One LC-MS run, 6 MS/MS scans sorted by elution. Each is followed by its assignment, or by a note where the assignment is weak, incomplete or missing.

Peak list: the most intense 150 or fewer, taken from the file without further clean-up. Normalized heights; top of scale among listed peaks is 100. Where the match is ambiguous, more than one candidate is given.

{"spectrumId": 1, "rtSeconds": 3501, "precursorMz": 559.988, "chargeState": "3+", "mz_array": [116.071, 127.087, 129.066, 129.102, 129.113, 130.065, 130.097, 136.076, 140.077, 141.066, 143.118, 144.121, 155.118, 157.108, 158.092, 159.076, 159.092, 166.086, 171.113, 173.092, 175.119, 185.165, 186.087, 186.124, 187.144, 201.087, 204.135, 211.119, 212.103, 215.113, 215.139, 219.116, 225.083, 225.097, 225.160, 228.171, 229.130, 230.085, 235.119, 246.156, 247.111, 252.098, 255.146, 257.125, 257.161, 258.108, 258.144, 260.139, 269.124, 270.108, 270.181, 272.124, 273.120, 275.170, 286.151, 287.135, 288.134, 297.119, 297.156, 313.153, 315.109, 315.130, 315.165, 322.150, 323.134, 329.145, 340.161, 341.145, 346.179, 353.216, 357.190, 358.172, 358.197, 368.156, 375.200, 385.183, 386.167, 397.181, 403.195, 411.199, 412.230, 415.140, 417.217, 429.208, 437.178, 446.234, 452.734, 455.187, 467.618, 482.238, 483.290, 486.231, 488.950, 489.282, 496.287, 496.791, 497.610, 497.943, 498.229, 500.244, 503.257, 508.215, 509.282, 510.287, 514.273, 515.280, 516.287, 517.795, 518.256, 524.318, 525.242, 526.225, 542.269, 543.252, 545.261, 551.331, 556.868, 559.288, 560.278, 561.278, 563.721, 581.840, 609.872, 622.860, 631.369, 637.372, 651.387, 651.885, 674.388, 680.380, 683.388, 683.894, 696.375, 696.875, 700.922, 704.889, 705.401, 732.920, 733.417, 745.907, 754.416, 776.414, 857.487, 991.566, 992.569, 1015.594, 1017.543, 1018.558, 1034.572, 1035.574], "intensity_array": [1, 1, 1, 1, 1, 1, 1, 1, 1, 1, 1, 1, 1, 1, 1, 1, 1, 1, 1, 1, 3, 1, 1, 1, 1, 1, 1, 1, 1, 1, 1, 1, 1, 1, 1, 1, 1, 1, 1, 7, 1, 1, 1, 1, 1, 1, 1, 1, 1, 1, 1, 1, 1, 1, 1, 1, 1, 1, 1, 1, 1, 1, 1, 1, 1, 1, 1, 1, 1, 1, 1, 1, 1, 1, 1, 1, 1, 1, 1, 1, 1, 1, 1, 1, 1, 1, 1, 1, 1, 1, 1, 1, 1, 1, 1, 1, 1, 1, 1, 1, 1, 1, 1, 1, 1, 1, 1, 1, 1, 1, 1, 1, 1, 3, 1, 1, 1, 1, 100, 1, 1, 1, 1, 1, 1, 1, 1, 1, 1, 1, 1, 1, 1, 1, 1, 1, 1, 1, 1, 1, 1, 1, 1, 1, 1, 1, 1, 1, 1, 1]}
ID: no confident match

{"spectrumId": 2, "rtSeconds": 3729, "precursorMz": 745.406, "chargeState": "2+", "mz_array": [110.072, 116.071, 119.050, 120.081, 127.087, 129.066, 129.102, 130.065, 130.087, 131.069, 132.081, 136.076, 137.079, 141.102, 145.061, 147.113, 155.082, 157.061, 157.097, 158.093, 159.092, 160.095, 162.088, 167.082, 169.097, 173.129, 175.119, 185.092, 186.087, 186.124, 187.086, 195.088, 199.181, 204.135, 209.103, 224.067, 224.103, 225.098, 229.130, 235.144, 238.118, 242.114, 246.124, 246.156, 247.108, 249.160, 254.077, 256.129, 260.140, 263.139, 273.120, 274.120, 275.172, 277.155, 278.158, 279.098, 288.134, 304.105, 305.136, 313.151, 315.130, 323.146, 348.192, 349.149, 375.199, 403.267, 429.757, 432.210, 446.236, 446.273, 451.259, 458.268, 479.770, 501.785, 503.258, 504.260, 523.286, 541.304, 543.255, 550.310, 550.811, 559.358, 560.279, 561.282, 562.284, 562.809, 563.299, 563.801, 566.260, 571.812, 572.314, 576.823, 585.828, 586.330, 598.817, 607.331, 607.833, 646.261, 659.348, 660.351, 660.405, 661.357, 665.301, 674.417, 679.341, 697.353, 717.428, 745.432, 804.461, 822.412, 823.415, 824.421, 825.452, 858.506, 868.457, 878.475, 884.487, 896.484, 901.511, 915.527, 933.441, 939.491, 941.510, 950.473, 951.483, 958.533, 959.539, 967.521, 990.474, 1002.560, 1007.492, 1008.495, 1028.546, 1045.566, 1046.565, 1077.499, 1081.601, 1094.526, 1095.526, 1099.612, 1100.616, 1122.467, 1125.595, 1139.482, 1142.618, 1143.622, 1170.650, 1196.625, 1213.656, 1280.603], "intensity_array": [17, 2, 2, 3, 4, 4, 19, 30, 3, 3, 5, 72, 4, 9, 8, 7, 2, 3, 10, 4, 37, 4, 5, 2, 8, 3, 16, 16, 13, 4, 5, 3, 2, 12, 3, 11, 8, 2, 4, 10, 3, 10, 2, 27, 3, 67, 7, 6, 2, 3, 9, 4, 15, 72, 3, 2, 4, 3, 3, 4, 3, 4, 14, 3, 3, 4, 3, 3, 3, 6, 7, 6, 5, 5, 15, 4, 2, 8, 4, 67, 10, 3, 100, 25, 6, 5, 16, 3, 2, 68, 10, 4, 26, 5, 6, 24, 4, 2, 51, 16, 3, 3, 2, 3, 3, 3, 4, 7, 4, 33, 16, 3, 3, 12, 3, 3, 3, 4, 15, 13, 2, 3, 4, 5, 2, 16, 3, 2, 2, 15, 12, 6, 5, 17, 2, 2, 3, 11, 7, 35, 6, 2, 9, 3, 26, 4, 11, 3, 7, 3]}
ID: YLAPSGPSGTLK[Carbamyl]AGK
Match probability: 0.90
Intensity explained: 39% | Cleavages seen: 13 of 14 | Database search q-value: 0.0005
Explained peaks: immonium Y = 136.076, b2 = 277.155, y12 2+ = 571.812, a2 = 249.160, y12 = 1142.618, y13 2+ = 607.331, y1-H2O = 129.102, y11 = 1045.566, y12-NH3 2+ = 563.299, y10 = 958.533, y9 = 901.511, y3 = 275.172, b3 = 348.192, y2 = 204.135, y12 2+ M+1 = 572.314, int(PSG) = 242.114, y12-NH3 = 1125.595, int(PSG-H2O) = 224.103, y1 = 147.113, y9 2+ = 451.259, y13 = 1213.656, y4 = 446.273, int(APS) = 256.129, y13-NH3 2+ = 598.817, y12-H2O 2+ = 562.809, y10 2+ = 479.770, y11-NH3 = 1028.546, y10-NH3 = 941.510, y7 = 717.428, int(APSG) = 313.151, immonium Y M+1 = 137.079, y12 M+1 = 1143.622, y8 = 804.461, y13 2+ M+1 = 607.833, y2-H2O = 186.124, y5 = 559.358, y1-NH3 = 130.087, y13-NH3 = 1196.625, y12-NH3 2+ M+1 = 563.801, y9-NH3 = 884.487, y10 M+1 = 959.539, int(APS-H2O) = 238.118, y6 = 660.405, b2 M+1 = 278.158, y11 M+1 = 1046.565, y11 2+ = 523.286

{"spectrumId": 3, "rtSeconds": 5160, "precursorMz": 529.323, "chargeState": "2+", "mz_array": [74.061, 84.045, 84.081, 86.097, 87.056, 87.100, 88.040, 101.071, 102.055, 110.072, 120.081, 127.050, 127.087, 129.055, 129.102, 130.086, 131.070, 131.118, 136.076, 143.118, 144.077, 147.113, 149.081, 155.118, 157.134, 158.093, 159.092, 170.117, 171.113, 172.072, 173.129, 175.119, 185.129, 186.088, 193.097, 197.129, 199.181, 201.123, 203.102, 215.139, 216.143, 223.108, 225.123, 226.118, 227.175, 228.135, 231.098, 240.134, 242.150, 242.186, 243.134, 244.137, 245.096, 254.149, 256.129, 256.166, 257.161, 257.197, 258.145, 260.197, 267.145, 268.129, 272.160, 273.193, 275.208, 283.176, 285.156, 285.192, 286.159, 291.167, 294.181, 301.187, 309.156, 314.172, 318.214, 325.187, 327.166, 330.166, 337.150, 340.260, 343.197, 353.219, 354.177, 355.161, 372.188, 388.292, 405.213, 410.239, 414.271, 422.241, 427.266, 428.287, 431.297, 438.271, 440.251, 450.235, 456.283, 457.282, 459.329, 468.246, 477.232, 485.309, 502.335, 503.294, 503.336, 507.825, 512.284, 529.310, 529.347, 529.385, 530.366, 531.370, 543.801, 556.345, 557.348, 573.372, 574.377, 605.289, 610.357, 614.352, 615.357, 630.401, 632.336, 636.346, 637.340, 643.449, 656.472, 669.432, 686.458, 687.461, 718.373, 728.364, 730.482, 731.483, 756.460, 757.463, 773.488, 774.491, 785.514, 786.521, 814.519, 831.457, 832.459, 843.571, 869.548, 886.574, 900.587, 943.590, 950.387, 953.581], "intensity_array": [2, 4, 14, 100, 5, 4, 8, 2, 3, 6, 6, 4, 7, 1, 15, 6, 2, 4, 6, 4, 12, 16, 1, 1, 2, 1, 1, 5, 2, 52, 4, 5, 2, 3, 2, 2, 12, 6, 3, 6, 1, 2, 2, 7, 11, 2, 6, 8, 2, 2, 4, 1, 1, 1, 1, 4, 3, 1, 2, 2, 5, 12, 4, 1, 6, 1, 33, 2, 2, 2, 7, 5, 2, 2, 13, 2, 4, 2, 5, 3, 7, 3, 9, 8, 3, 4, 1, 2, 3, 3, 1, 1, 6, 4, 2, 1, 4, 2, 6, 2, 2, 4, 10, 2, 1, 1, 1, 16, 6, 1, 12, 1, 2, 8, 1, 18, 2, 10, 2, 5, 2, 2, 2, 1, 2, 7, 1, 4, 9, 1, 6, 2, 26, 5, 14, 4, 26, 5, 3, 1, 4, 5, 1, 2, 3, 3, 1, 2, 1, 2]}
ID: NGLSLAALK[Carbamyl]K
Match probability: 0.90
Intensity explained: 59% | Cleavages seen: 9 of 9 | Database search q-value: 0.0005
Explained peaks: immonium L/I = 86.097, b2 = 172.072, b3 = 285.156, y7 = 773.488, y5 = 573.372, y1 = 147.113, y1-H2O = 129.102, immonium K-NH3 = 84.081, y7-NH3 = 756.460, y2 = 318.214, a2 = 144.077, b3-NH3 = 268.129, y4 = 502.335, b4-H2O = 354.177, y6 = 686.458, int(GLS-H2O) = 240.134, b4-NH3 = 355.161, y5-NH3 = 556.345, int(SLAA) = 343.197, y1-NH3 = 130.086, int(LS) = 201.123, y3 = 431.297, y7 M+1 = 774.491, y2-NH3 = 301.187, a1 = 87.056, b3-H2O = 267.145, int(LS-CO) = 173.129, y4-NH3 = 485.309, y6-NH3 = 669.432, y7-NH3 M+1 = 757.463, immonium L/I M+1 = 87.100, int(LAA) = 256.166, int(SLA) = 272.160, int(GL-CO) = 143.118, y3-NH3 = 414.271, b4 = 372.188, a3 = 257.161, y8-NH3 = 869.548, y8 = 886.574, y5 M+1 = 574.377, int(GLS) = 258.145, b5-NH3 = 468.246, b3 M+1 = 286.159, int(GL) = 171.113, int(LA-CO) = 157.134, int(LA) = 185.129, y9 = 943.590, int(LK[Carbamyl]) = 285.192, y6 M+1 = 687.461, int(LK[Carbamyl]-CO) = 257.197, int(AALK[Carbamyl]) = 427.266, y5-NH3 M+1 = 557.348, y4 M+1 = 503.336, int(SLA-H2O) = 254.149

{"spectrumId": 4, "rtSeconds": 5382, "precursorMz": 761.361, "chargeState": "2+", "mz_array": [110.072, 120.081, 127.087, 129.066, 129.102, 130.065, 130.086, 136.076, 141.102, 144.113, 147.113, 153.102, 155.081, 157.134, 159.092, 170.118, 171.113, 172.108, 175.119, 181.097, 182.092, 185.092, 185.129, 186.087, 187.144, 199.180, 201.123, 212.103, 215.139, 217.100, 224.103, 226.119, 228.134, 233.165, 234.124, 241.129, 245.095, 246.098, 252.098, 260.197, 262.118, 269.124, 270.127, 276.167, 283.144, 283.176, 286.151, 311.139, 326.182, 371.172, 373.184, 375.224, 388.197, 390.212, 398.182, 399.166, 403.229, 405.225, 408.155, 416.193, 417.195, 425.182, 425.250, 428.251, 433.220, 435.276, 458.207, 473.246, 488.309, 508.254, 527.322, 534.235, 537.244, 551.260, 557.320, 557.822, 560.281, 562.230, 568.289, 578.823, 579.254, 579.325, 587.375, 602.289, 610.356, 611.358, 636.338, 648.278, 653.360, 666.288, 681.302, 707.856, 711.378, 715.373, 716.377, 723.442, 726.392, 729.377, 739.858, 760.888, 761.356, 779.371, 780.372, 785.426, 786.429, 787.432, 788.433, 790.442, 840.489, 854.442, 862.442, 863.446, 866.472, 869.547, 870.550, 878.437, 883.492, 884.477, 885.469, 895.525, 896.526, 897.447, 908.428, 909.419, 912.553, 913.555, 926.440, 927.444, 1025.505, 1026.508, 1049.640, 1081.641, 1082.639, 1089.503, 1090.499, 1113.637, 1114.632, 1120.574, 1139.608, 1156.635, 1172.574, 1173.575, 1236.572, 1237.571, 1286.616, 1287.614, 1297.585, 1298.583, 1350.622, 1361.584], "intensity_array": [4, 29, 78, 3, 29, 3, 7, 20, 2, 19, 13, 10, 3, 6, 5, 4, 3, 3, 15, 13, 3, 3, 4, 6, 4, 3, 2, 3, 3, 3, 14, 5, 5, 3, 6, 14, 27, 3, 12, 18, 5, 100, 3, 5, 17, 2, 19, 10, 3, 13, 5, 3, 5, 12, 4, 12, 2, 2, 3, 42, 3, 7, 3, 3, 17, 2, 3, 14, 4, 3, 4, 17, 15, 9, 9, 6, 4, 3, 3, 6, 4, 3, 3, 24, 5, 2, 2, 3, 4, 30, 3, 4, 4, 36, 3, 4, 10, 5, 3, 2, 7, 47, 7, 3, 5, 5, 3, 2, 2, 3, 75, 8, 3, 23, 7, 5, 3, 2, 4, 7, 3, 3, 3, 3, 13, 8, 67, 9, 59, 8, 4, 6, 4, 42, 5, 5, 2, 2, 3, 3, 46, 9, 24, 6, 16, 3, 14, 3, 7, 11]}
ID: K[Carbamyl]NFYFLEM[Oxidation]NTR
Match probability: 0.90
Intensity explained: 56% | Cleavages seen: 10 of 10
Explained peaks: b2-NH3 = 269.124, y7-CH4SO = 862.442, y7 = 926.440, y8-CH4SO = 1025.505, y6 = 779.371, y9-CH4SO = 1172.574, y8 = 1089.503, b3-NH3 = 416.193, y6-CH4SO = 715.373, y5 = 666.288, immonium F = 120.081, y5-CH4SO = 602.289, y9 = 1236.572, immonium Y = 136.076, b2 = 286.151, a1 = 144.113, b3 = 433.220, y10-CH4SO = 1286.616, y1 = 175.119, y4 = 537.244, y4-CH4SO = 473.246, y3 = 390.212, y7 M+1 = 927.444, y9-CH4SO M+1 = 1173.575, y7-CH4SO M+1 = 863.446, y8-CH4SO M+1 = 1026.508, y10 = 1350.622, int(NFY) = 425.182, y6 M+1 = 780.372, precursor 2+ = 761.356, y9 M+1 = 1237.571, y8 M+1 = 1090.499, y3-NH3 = 373.184, y2 = 276.167, b4-NH3 = 579.254, y6-CH4SO M+1 = 716.377, y7-H2O = 908.428, b3-NH3 M+1 = 417.195, int(FYF) = 458.207, y5-H2O = 648.278, b2-NH3 M+1 = 270.127, y10-CH4SO M+1 = 1287.614, y7-NH3 = 909.419, a3 = 405.225

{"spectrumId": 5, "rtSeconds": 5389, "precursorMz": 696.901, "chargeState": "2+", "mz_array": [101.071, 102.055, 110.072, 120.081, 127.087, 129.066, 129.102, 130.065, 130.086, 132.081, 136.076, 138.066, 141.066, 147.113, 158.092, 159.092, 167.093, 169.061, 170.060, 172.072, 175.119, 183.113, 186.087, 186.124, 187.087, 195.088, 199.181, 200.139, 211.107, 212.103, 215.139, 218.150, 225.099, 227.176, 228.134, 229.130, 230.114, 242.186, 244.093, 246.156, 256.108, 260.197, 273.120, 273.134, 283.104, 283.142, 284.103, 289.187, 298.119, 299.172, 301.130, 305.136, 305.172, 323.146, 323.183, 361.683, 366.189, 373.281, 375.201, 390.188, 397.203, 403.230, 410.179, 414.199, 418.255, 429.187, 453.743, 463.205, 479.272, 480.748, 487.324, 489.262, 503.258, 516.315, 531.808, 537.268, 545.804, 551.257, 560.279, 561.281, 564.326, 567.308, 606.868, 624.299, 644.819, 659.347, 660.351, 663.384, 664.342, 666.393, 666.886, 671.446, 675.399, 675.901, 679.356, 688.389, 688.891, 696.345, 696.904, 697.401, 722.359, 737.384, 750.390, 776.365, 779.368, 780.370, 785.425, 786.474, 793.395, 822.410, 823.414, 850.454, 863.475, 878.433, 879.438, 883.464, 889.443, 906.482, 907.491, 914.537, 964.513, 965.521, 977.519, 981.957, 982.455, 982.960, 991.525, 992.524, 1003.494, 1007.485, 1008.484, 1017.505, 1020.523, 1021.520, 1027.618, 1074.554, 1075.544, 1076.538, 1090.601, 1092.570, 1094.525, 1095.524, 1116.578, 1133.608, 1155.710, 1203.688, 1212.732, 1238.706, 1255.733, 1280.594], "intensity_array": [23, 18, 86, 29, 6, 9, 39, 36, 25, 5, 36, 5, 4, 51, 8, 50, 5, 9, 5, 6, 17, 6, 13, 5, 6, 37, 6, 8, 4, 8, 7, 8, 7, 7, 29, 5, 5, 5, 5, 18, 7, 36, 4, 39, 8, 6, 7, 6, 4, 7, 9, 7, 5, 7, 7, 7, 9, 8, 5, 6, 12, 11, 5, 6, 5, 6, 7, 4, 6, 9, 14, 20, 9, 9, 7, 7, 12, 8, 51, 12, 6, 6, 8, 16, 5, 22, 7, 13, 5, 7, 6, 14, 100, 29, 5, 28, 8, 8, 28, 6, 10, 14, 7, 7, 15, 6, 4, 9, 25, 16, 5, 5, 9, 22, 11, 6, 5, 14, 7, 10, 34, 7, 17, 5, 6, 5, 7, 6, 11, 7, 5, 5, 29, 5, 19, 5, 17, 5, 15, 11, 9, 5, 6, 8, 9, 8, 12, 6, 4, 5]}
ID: none found

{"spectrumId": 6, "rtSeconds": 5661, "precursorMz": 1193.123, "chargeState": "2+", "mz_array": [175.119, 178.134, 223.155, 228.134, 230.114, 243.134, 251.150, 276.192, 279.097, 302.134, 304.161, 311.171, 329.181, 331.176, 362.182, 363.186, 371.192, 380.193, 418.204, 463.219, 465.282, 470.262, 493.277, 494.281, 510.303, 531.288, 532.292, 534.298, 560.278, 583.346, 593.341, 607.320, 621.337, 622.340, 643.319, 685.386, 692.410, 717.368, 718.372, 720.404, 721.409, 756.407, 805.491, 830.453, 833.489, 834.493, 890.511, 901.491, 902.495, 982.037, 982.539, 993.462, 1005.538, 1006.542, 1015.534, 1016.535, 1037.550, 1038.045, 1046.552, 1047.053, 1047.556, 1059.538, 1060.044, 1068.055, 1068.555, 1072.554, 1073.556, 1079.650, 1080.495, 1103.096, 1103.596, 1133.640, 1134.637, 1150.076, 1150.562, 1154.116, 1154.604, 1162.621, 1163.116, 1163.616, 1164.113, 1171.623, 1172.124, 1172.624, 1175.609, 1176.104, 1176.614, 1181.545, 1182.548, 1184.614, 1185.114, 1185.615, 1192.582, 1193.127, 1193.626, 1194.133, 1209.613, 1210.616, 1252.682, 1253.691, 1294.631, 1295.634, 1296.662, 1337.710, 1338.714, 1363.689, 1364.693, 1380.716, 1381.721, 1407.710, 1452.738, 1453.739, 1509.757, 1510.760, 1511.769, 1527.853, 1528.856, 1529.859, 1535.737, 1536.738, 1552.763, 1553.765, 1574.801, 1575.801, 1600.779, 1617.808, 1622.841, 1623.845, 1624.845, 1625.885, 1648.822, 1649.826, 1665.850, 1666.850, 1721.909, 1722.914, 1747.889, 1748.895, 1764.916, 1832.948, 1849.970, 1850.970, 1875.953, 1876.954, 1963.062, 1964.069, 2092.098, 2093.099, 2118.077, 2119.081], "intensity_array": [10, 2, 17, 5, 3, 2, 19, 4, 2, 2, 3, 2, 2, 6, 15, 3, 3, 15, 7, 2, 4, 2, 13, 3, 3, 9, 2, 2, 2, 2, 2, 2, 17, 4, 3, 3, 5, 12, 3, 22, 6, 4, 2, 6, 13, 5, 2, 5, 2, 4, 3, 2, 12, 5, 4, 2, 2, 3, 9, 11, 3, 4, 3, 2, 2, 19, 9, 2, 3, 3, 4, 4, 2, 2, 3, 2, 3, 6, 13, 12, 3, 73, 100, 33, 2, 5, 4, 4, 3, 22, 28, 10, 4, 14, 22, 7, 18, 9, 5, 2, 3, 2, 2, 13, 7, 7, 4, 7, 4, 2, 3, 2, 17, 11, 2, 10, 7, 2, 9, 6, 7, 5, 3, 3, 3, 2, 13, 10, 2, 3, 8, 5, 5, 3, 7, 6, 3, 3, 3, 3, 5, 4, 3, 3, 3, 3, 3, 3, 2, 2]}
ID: HIEIQVLGDK[Carbamyl]HGNALWLNER
Match probability: 0.90
Intensity explained: 49% | Cleavages seen: 18 of 19 | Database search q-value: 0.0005
Explained peaks: precursor-NH3 2+ M+1 = 1185.114, precursor-NH3 2+ = 1184.614, b6 = 720.404, precursor 2+ M+1 = 1193.626, y9 = 1072.554, b2 = 251.150, y10 = 1209.613, b5 = 621.337, a2 = 223.155, b3-H2O = 362.182, b3 = 380.193, precursor 2+ = 1193.127, b4 = 493.277, b7 = 833.489, b9 = 1005.538, y5 = 717.368, precursor-NH3 2+ M+2 = 1185.615, y1 = 175.119, y4 = 531.288, y13-NH3 = 1535.737, y9 M+1 = 1073.556, y10 M+1 = 1210.616, y14-NH3 = 1648.822, y13 = 1552.763, y11-NH3 = 1363.689, y11 = 1380.716, y3 = 418.204, precursor 2+ M+2 = 1194.133, b6 M+1 = 721.409, y13-NH3 M+1 = 1536.738, y6 = 830.453, y13 M+1 = 1553.765, b9 M+1 = 1006.542, y14-NH3 M+1 = 1649.826, int(QV) = 228.134, a6 = 692.410, y14 = 1665.850, y7 = 901.491, b7 M+1 = 834.493, a4 = 465.282, y11 M+1 = 1381.721, b5 M+1 = 622.340, y8 = 1015.534, y18-NH3 2+ = 1059.538, y11-NH3 M+1 = 1364.693, y18-NH3 2+ M+1 = 1060.044, y15-NH3 = 1747.889, y14 M+1 = 1666.850, y5 M+1 = 718.372, int(EIQ) = 371.192, y16-NH3 = 1875.953, y15-NH3 M+1 = 1748.895, b3-H2O M+1 = 363.186, b4 M+1 = 494.281, y16-NH3 M+1 = 1876.954, y15 = 1764.916, y2 = 304.161, b11-NH3 = 1296.662, y18 2+ M+1 = 1068.555, int(EIQV) = 470.262, y18 2+ = 1068.055, a5 = 593.341, b8 = 890.511, a7 = 805.491, y18-NH3 = 2118.077, y8 M+1 = 1016.535, y18-NH3 M+1 = 2119.081, y7 M+1 = 902.495, int(IE) = 243.134, y4 M+1 = 532.292

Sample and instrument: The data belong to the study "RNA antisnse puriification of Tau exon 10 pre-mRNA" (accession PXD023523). The specimen is from Homo sapiens. Sample conditions: strain: SH-SY5Y; material: cells; genotype: stably expressing Tau minigene; treatment: GAPDH mRNA probe pull-down (control); extract: RNA antisense purification after UV crosslinking. Protein cleavage by trypsin. Instrument used: Q Exactive HF. Fragmentation used: HCD.